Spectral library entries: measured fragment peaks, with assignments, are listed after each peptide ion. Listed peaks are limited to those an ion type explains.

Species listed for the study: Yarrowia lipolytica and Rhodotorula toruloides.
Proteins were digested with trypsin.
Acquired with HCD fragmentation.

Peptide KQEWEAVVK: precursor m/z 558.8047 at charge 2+
129.101 999 y1-H2O
130.085 361 y1-NH3
147.112 706 y1
228.171 77 y2-H2O
239.151 80 b2-H2O
240.132 231 b2-NH3
246.180 309 y2
416.287 71 y4
436.217 120 b7(2+)
485.749 112 b8(2+)
494.757 217 y8(2+)
545.329 138 y5
550.292 688 parent-NH3(2+)
731.408 275 y6
772.359 240 b6
860.448 556 y7
871.430 476 b7
970.484 580 b8
988.505 688 y8
Reliability: firm

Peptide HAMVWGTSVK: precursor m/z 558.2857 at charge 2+
110.071 626 imm H
129.102 112 y1-H2O
130.086 95 y1-NH3
147.112 213 y1
181.108 311 a2
209.103 929 b2
246.181 72 y2
322.133 159 b3-H2O
333.214 91 y3
340.144 170 b3
383.178 24 b7-H2O(2+)
411.217 51 a4
426.694 60 b8-H2O(2+)
434.261 50 y4
439.212 191 b4
491.282 133 y5
549.281 357 parent-H2O(2+)
625.291 75 b5
677.361 312 y6
682.314 65 b6
765.349 47 b7-H2O
776.428 260 y7
783.366 44 b7
852.380 142 b8-H2O
870.392 135 b8
889.454 47 y8-H2O
907.469 999 y8
951.450 102 b9-H2O
960.494 36 y9-H2O
969.456 59 b9
978.506 723 y9
Reliability: firm

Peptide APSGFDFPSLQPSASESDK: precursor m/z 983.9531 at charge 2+
120.080 18 imm F
141.101 58 a2
147.112 35 y1
169.096 46 b2
242.112 30 PSG internal
256.128 45 b3
262.138 28 y2
263.104 23 FD internal
313.149 37 b4
349.170 65 y3
389.181 52 PSGF internal
426.234 38 PSLQ internal
432.224 63 a5
442.203 33 b5-H2O
460.215 60 b5
504.207 171 PSGFD internal
557.235 104 b6-H2O
565.245 97 y5
575.245 201 b6
623.295 63 y12(2+)
636.285 42 y6
651.273 62 PSGFDF internal
694.320 100 a7
696.834 52 y13(2+)
704.308 55 b7-H2O
722.313 229 b7
802.356 45 y8-H2O
820.367 807 y8
906.400 35 b9
930.409 50 y9-H2O
931.398 93 y9-NH3
948.430 213 y9
974.949 118 parent-H2O(2+)
1001.474 30 b10-H2O
1019.478 57 b10
1061.512 84 y10
1129.530 60 b11-H2O
1130.507 49 b11-NH3
1147.542 209 b11
1227.596 47 y12-H2O
1245.594 999 y12
1392.666 263 y13
1489.653 29 y14-H2O
1507.689 179 y14
1711.776 39 y16
1798.829 38 y17
Reliability: firm

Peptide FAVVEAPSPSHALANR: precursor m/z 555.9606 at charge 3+
120.080 353 imm F
143.117 27 AV-CO internal
157.097 53 PS-CO internal
169.096 22 AP internal
171.113 22 AV internal
171.149 191 VV-CO internal
175.119 37 y1
185.092 72 PS internal
191.118 382 a2
199.144 130 VV internal
201.123 51 VE-CO internal
219.112 682 b2
229.118 124 VE internal
256.129 29 APS internal
300.155 78 VEA internal
318.181 326 b3
328.187 78 VVE internal
341.193 65 y6(2+)
360.198 54 y3
384.708 25 y7(2+)
389.255 41 a4
399.223 52 AVVE internal
417.249 47 b4
433.236 448 y8(2+)
467.747 33 y9-H2O(2+)
473.282 69 y4
476.752 149 y9(2+)
516.273 115 y10-H2O(2+)
525.278 999 y10(2+)
544.320 121 y5
546.290 23 b5
551.791 51 y11-H2O(2+)
560.797 828 y11(2+)
616.313 421 y12-H2O(2+)
625.318 598 y12(2+)
665.846 26 y13-H2O(2+)
674.852 683 y13(2+)
681.378 74 y6
724.386 279 y14(2+)
759.902 78 y15(2+)
768.410 60 y7
865.462 330 y8
952.494 132 y9
1049.547 439 y10
1120.581 61 y11
1249.621 46 y12
Reliability: firm

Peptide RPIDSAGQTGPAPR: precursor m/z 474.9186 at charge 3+
129.065 63 AG internal
175.118 135 y1
186.086 148 GQ internal
220.633 269 y4(2+)
249.144 86 y5(2+)
255.144 96 y2-NH3
272.170 156 y2
311.668 100 b6-H2O(2+)
320.673 95 b6(2+)
343.208 106 y3
349.184 145 b7(2+)
354.694 57 y7-H2O(2+)
367.245 47 b3
413.211 68 b8(2+)
440.260 999 y4
454.731 201 b9-H2O(2+)
468.914 143 parent-H2O(3+)
482.270 173 b4
483.244 91 b10-H2O(2+)
497.281 749 y5
551.293 139 b5-H2O
569.303 324 b5
598.329 635 y6
612.347 134 a6
622.329 69 b6-H2O
640.340 616 b6
697.361 453 b7
709.362 62 y7-NH3
726.390 57 y7
766.389 50 y8-NH3
783.413 56 y8
797.426 65 a8
825.418 388 b8
983.485 58 b10
Reliability: firm

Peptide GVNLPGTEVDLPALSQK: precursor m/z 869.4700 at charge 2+
129.102 70 a2
157.096 49 b2
200.139 38 NL-CO internal
228.134 28 NL internal
271.139 578 b3
356.228 163 a4
362.203 62 y3
384.223 110 b4
385.171 35 PGTE internal
481.273 26 b5
484.239 35 PGTEV internal
599.265 31 PGTEVD internal
643.376 204 y6
668.854 64 y13-H2O(2+)
677.863 477 y13(2+)
734.404 89 y14(2+)
756.462 90 y7
860.464 31 parent-H2O(2+)
871.484 97 y8
970.548 93 y9
1099.589 72 y10
1200.647 41 y11
1257.661 89 y12
1336.707 70 y13-H2O
1354.715 999 y13
Reliability: firm